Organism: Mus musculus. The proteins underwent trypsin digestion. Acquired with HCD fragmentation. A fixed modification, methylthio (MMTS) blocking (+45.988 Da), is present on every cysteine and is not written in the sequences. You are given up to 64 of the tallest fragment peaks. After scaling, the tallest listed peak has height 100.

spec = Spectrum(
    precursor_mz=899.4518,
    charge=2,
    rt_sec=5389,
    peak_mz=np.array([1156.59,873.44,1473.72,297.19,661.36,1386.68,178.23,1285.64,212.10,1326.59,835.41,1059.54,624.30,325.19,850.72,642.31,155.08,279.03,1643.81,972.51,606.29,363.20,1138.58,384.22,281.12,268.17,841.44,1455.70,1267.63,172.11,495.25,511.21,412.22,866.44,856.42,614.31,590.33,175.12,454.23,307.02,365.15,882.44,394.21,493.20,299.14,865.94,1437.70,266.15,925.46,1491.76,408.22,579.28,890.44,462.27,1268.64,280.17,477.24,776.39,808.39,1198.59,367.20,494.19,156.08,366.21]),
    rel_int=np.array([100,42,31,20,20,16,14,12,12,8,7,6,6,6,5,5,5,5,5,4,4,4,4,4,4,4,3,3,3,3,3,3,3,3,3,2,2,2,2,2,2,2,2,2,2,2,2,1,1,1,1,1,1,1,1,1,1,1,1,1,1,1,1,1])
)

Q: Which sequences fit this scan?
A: GPGLSTEPSVPDAQVSTR
Conf.: confident, 99%

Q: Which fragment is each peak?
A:
* 155.08 = b2
* 175.12 = y1
* 212.10 = b3
* 268.17 = internal-PGL
* 297.19 = a4
* 325.19 = b4
* 363.20 = y3
* 384.22 = a5
* 394.21 = b5-H2O
* 412.22 = b5
* 462.27 = y4
* 495.25 = b6-H2O
* 590.33 = y5
* 614.31 = a7
* 624.30 = b7-H2O
* 642.31 = b7
* 661.36 = y6
* 776.39 = y7
* 808.39 = b9-H2O
* 856.42 = y8-NH3
* 873.44 = y8
* 890.44 = parent-H2O^2
* 925.46 = b10
* 972.51 = y9
* 1059.54 = y10
* 1138.58 = y11-H2O
* 1156.59 = y11
* 1267.63 = y12-H2O
* 1285.64 = y12
* 1386.68 = y13
* 1455.70 = y14-H2O
* 1473.72 = y14
* 1643.81 = y16

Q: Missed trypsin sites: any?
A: The peptide contains none.

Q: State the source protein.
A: 28S rRNA (cytosine-C(5))-methyltransferase (Nop2, Q922K7), residues 641 to 658.

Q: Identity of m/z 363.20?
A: The peak at m/z 363.20 comes from y3, that is, the last 3 residues (STR), charge 1+.